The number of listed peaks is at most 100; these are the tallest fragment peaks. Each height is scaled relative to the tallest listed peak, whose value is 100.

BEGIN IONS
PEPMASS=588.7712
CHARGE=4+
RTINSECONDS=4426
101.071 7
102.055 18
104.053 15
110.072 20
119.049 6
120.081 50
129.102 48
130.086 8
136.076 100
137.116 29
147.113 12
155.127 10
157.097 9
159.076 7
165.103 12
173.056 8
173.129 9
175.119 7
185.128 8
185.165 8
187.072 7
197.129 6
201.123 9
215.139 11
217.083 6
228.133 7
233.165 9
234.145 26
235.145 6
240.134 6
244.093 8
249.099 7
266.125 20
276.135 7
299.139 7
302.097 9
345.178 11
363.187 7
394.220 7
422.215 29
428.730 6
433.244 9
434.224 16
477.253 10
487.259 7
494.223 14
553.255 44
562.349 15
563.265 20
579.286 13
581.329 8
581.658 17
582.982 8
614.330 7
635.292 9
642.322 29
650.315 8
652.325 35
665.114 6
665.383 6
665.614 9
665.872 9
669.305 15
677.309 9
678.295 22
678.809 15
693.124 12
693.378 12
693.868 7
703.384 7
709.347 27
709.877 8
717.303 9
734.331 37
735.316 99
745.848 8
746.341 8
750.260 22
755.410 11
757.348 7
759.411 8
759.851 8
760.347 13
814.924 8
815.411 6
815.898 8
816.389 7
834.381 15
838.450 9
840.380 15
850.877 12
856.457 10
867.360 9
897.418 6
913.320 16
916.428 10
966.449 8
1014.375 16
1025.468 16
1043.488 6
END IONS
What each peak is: 147.11 (y_1 +K), 234.15 (y_2 +S), 363.19 (y_3 +Q(deam)), 434.22 (y_4 +A), 563.27 (y_5 +E), 678.30 (y_6 +D), 735.32 (y_7 +G), 834.38 (y_8 +V), 850.88 (y_16++), 677.31 (y_19+++ +VMV), 266.13 (b_2 +HQ), 422.22 (b_4 +GV), 553.26 (b_5 +M), 652.33 (b_6 +V), 709.35 (b_7 +G), 840.38 (b_8 +M), 1025.47 (b_10 +GQ), 759.85 (b_14++), 129.10 (y_1-H2O), 130.09 (y_1-NH3), 345.18 (y_3-H2O), 717.30 (y_7-H2O), 249.10 (b_2-NH3), 635.29 (b_6-NH3), 669.31 (b_13-H2O++), 394.22 (a_4), 157.10 (internal GV), 173.06 (internal GD), 217.08 (internal Q(deam)S), 302.10 (internal GDE), 494.22 (internal KDSY), 101.07 (imm(Q)), 102.06 (imm(E)), 104.05 (imm(M)), 110.07 (imm(H)), 136.08 (imm(Y)), 760.35 (b_14++ iso1)
Top candidate: HQGVMVGMGQKDSYVGDEAQ(deam)SK [high]
Elemental formula: C97H154N28O36S2
Error: +1.5 ppm
Matched intensity: 53%
Cleavages seen: 16 of 21
Neutral mass: 2351.056 Da
Order not fixed by the main ion series: H1-Q2, G9-Q10, K11-Y14

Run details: The sample was taken from Homo sapiens. Conditions of this sample: material: FFPE prostate tissue; extract: whole cell protein extract; method: super-SILAC spike-in, SAX fractionation, Q Exactive. Protein digestion was performed with trypsin. Which fragmentation method? HCD.